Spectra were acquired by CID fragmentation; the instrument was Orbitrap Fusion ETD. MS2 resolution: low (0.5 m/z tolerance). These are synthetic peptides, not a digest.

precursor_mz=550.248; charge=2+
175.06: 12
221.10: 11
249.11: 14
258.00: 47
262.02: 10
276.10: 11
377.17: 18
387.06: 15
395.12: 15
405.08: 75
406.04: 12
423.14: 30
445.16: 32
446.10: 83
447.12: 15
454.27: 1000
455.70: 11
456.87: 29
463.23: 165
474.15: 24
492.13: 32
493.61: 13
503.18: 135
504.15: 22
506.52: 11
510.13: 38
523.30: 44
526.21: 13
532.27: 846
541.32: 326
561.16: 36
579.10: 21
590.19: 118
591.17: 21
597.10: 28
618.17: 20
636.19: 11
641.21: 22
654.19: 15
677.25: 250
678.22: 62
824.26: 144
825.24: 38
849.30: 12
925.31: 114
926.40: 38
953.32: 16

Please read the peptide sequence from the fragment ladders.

The neutral mass calculated from the precursor m/z 550.248 and charge 2+ is 1098.481 Da.

Take water plus a proton (19.018) as the start and read the y series from the C-terminus:
y2 262.02: +243.00 = possibly D + K/Q, or E + N, or G + W, or R + S (order not shown)
y4 446.10: +184.08 = possibly A + L/I, or P + S (order not shown)
y5 503.18: +57.08 = G
y6 590.19: +87.01 = S
y7 677.25: +87.06 = S
y8 824.26: +147.01 = F
y9 925.31: +101.05 = T
Remaining mass between the last y ion and MH+: 174.18 = a gap consistent with S + S

Starting from a proton (1.007), the b series reads from the N-terminus:
b ion 423.14: +422.13 = a stretch of undetermined residues
b ion 510.13: +86.99 = S
b ion 597.10: +86.97 = S
b ion 654.19: +57.09 = G
b ion 953.32: +299.13 = possibly L/I + W (order not shown)
What is left from the last b ion to MH+ less water: 128.16 = K/Q

Between the cleavages of b 953.32 and y 262.02, by the precursor mass: 114.84 = D

Sequence with mass gaps: [gap 174.18]TFSSG[gap 184.08]D(K/Q).

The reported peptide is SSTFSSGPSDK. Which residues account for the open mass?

- SS: calculated 174.064, observed 174.18
- PS: calculated 184.085, observed 184.08
Whole peptide: calculated 1098.483 Da, measured 1098.481.

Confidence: 99%
Fragment assignments: 258.00 [b3-H2O] | 262.02 [y2] | 405.08 [b4-H2O] | 406.04 [b4-H2O M+1] | 423.14 [b4] | 446.10 [y4] | 447.12 [y4 M+1] | 454.27 [y9-H2O^2+] | 463.23 [y9^2+] | 492.13 [b5-H2O] | 503.18 [y5] | 504.15 [y5 M+1] | 510.13 [b5] | 541.32 [p-H2O^2+] | 579.10 [b6-H2O] | 590.19 [y6] | 591.17 [y6 M+1] | 597.10 [b6] | 654.19 [b7] | 677.25 [y7] | 678.22 [y7 M+1] | 824.26 [y8] | 825.24 [y8 M+1] | 925.31 [y9] | 926.40 [y9 M+1] | 953.32 [b10]